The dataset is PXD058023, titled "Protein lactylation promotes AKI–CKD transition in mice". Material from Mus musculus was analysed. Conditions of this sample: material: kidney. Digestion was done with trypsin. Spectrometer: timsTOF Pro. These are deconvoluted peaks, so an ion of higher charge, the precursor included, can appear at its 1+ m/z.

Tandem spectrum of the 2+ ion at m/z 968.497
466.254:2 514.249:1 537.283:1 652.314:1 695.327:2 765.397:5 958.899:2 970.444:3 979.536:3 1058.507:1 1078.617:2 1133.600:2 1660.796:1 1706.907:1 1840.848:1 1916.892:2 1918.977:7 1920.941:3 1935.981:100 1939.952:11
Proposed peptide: ETSK[hydroxyisobutyryl]YYVTIIDAPGHR
Est. probability: 0.40
Precursor neutral mass: 1934.979 Da
Peak identities: y4 466.254 | b4-H2O 514.249 | y5 537.283 | y6 652.314 | b5 695.327 | y7 765.397 | y9 979.536 | b8 1058.507 | y10 1078.617 | prec 1935.981